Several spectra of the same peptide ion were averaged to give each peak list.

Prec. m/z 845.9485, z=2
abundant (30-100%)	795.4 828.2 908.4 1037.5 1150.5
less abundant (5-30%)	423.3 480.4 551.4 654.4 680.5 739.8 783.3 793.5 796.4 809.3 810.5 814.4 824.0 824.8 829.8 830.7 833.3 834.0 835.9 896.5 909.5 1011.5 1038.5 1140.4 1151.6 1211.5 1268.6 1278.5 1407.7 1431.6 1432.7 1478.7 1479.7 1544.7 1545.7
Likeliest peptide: LVAEQIELDEAGYIK (0.99)
Formula: C76H123N17O26 | Cleavages seen: 13 of 14 | Source protein: Thioredoxin reductase (trr1, Q92375) | Residues: 256-270 | Order not fixed by the main ion series: L1-V2
Labelled peaks: 423.3 y3, 480.4 y4, 551.4 y5, 654.4 b6, 680.5 y6, 739.8 y13^2, 783.3 b7, 795.4 y7, 796.4 y7+i, 896.5 b8, 908.4 y8, 909.5 y8+i, 1011.5 b9, 1037.5 y9, 1038.5 y9+i, 1140.4 b10, 1150.5 y10, 1151.6 y10+i, 1211.5 b11, 1268.6 b12, 1278.5 y11, 1407.7 y12, 1431.6 b13, 1432.7 b13+i, 1478.7 y13, 1479.7 y13+i, 1544.7 b14, 1545.7 b14+i

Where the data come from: The material is from Schizosaccharomyces pombe. Fragmentation = CID. MS2 resolution: low (0.5 m/z tolerance).